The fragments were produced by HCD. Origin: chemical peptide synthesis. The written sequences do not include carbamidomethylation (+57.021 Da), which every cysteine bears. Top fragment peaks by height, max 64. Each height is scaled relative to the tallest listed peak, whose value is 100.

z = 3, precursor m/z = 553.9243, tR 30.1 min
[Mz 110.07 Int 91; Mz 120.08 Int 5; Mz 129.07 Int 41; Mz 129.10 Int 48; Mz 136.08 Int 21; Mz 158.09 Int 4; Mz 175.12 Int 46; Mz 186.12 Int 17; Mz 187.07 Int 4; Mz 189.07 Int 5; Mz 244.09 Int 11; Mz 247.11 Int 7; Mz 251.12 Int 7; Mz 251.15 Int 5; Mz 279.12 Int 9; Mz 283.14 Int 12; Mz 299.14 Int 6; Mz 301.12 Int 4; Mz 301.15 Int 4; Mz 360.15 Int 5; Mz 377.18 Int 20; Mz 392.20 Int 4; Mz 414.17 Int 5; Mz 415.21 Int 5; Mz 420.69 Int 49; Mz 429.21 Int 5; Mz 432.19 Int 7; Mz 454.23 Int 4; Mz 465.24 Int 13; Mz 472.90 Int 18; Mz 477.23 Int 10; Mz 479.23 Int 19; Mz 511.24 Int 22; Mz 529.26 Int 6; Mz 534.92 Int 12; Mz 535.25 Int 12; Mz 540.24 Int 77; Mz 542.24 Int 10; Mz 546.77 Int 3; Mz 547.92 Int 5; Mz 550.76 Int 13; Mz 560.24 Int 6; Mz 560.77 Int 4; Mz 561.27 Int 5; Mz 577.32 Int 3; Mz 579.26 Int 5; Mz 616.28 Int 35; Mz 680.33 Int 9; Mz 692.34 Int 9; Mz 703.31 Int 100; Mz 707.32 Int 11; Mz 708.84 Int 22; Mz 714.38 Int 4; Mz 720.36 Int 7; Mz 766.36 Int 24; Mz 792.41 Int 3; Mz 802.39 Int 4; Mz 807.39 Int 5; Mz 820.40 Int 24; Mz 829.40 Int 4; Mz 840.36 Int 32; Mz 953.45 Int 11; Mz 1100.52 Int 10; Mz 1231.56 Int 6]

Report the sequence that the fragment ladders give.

The neutral mass calculated from the precursor m/z 553.9243 and charge 3+ is 1658.751 Da.

Stepping through the y ions from the C-terminus, beginning from water plus a proton (19.018):
y1 175.12: +156.10 = R
y3 377.18: +202.06 = a gap consistent with A + M, or D + S
y4 540.24: +163.06 = Y
y5 703.31: +163.07 = Y
y6 840.36: +137.05 = H
y7 953.45: +113.09 = L/I
y8 1100.52: +147.07 = F
y9 1231.56: +131.04 = M
From the last y ion to the intact peptide (MH+): 428.20 = an open gap

b ions, from the N-terminus, starting at a proton (1.007):
b? 129.07: +128.06 = a gap consistent with Q, or A + G
b? 244.09: +115.02 = D
b? 301.12: +57.03 = G
b? 429.21: +128.09 = K
b? 707.32: +278.11 = a gap consistent with D + Y, or F + M
b? 820.40: +113.08 = L/I

From these steps alone: {128.06}DGKMFLHYY{202.06}R. Each L may be isoleucine.

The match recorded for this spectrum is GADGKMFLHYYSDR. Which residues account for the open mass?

GA weighs 128.059, for the gap of 128.06.
SD weighs 202.059, for the gap of 202.06.
Calculated mass 1658.751 Da; observed 1658.751 Da.

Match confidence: 99%
Explained peaks:
110.07 imm. H
120.08 imm. F
129.07 b2
136.08 imm. Y
158.09 y1-NH3
175.12 y1
186.12 GK internal
187.07 AD internal
244.09 b3
251.12 MF-CO internal
251.15 LH internal
279.12 MF internal
301.12 b4
301.15 DGK internal
360.15 y3-NH3
377.18 y3
392.20 MFL internal
420.69 y6²⁺
429.21 b5
432.19 DGKM internal
472.90 y11³⁺
477.23 y7²⁺
479.23 b9²⁺
511.24 y12³⁺
529.26 MFLH internal
534.92 y13³⁺
535.25 y13³⁺ isotope
540.24 y4
542.24 b6-H2O
547.92 parent-H2O³⁺
550.76 y8²⁺
560.77 b10²⁺
561.27 b10²⁺ isotope
616.28 y9²⁺
680.33 y10²⁺
703.31 y5
707.32 b7
708.84 y11²⁺
766.36 y12²⁺
792.41 a8
802.39 b8-H2O
820.40 b8
840.36 y6
953.45 y7
1100.52 y8
1231.56 y9